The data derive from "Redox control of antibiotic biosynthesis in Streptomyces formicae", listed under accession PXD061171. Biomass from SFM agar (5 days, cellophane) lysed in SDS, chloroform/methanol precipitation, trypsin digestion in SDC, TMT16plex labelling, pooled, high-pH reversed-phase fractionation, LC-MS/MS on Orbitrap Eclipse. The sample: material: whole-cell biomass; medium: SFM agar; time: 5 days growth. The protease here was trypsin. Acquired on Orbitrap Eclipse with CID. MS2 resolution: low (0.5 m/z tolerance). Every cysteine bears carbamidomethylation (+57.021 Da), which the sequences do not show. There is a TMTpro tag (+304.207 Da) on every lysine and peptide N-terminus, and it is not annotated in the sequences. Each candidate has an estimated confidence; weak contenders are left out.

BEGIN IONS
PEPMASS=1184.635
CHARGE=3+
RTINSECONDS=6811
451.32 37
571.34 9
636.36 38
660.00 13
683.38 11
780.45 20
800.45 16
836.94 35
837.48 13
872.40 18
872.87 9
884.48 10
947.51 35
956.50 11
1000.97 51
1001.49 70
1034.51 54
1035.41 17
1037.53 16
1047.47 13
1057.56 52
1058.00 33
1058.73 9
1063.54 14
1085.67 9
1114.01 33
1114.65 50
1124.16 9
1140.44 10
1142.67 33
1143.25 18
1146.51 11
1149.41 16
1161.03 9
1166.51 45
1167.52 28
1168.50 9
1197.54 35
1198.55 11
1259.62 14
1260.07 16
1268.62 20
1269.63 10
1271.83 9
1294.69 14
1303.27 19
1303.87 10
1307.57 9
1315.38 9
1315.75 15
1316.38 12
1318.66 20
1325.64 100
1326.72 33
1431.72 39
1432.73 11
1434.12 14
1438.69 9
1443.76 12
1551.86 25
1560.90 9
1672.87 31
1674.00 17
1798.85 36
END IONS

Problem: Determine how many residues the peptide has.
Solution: It contains 29 residues.

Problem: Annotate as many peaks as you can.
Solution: 451.32 y1 +K, 800.45 y4 +DAY, 1034.51 y6 +SF, 1197.54 y7 +Y, 1268.62 y8 +A, 1325.64 y9 +G, 1438.69 y10 +L, 1551.86 y11 +L, 636.36 b3 +FAL, 1146.51 b8, 1318.66 b10 +GD, 660.00 b10++, 1431.72 b11 +I, 1672.87 b14 +GAI, 836.94 b14++, 872.40 b15++ +A, 1001.49 b18++ +EGA, 1058.00 b19++ +L, 1114.01 b20++ +L, 1142.67 b21++ +G, 1260.07 b23++ +AY, 1434.12 b26++ +SFD, 1307.57 y9-H2O, 956.50 b17-H2O++, 947.51 y5 or b6, 1303.27 y23++ or b24++, 1035.41 y6 iso1, 1198.55 y7 iso1, 1269.63 y8 iso1, 1326.72 y9 iso1, 1432.73 b11 iso1, 1674.00 b14 iso1

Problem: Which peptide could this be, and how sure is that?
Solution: FALPVDQAGDIGAIAEGALLGAYSFDAYK (confidence 0.99)